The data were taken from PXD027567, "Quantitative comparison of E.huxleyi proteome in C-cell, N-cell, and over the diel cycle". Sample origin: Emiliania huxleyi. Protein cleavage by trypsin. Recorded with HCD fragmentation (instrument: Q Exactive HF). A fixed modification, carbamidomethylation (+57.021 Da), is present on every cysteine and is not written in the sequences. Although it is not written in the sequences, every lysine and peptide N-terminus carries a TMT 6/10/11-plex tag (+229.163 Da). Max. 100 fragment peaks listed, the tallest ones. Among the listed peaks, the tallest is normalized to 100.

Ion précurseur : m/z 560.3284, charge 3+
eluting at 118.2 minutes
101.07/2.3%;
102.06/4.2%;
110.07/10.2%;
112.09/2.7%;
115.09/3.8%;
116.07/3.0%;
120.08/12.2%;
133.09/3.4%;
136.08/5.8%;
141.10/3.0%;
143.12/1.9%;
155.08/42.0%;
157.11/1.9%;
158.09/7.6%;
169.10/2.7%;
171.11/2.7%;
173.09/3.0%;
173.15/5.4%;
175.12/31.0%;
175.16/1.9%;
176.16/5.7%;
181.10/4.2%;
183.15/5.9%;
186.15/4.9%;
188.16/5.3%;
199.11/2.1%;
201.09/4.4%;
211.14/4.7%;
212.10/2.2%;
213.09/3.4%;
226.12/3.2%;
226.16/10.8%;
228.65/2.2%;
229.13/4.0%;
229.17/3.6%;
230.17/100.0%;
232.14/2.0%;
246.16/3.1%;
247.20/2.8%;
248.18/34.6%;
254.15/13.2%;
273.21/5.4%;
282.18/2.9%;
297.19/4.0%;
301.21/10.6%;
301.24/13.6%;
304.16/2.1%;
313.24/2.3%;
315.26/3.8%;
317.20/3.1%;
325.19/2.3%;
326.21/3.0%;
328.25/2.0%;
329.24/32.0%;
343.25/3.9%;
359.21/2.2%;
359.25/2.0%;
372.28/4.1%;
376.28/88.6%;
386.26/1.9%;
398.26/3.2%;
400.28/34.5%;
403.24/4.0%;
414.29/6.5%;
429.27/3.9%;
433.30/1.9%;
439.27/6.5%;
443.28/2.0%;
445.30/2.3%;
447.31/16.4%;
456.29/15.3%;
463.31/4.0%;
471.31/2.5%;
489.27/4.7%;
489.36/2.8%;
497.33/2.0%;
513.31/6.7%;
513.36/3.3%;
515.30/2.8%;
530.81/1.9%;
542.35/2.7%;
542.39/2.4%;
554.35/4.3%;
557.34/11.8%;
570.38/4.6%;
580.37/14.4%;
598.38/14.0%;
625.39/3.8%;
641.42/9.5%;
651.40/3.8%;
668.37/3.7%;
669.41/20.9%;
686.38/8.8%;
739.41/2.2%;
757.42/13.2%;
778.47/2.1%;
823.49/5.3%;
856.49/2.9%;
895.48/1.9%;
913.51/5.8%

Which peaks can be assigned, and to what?
y1+ +R = 175.12, y2+ +A = 246.16, y4+ +PL = 456.29, y4++ = 228.65, y5+ +T = 557.34, y6+ +E = 686.38, y7+ +A = 757.42, y8+ +V = 856.49, y9+ +G = 913.51, b1+ +V = 329.24, b2+ +A = 400.28, b3+ +P = 497.33, b4+ +T = 598.38, b5+ +A = 669.41, b7+ +PG = 823.49, y1-H2O+ = 157.11, y1-NH3+ = 158.09, y2-NH3+ = 229.13, y4-NH3+ = 439.27, y6-H2O+ = 668.37, y7-H2O+ = 739.41, b4-H2O+ = 580.37, b5-H2O+ = 651.40, a1+ = 301.24, a2+ = 372.28, a4+ = 570.38, a5+ = 641.42, int. APG = 226.12, int. PGV = 254.15, int. PLA = 282.18, int. APGV = 325.19, imm. E = 102.06, imm. R-NH3 = 112.09, tag ion = 230.17

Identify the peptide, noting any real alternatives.
VAPTAPGVAETPLAR (almost certain)